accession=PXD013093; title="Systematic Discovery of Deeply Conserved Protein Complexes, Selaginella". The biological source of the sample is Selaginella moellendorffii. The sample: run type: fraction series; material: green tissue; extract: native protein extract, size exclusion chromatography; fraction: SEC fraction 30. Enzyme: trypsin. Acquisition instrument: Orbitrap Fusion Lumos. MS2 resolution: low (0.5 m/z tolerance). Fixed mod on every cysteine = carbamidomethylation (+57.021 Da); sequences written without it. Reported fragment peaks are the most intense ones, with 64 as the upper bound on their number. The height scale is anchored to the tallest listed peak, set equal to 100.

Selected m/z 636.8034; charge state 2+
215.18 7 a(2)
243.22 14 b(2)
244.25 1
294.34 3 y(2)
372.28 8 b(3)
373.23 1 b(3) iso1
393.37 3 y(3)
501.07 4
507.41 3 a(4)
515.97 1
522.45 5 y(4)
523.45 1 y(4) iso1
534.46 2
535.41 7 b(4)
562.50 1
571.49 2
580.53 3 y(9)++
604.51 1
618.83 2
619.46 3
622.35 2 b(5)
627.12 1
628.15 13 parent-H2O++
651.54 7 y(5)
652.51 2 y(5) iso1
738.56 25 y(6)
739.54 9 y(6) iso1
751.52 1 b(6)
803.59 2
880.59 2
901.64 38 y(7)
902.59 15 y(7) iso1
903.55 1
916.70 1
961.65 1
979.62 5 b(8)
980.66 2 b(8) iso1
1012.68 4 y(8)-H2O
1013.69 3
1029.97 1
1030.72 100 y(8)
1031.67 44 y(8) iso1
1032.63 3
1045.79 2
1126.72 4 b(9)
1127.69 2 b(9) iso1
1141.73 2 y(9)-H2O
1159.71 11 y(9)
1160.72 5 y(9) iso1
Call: IEEYSEEVFK
Probability correct: 99%
Modifications: none; Formula: C58H85N11O21; Theoretical neutral mass: 1271.5921 Da; Error: +0.1 ppm; Share of listed intensity explained: 91%; Backbone bonds with an ion: 9 of 9; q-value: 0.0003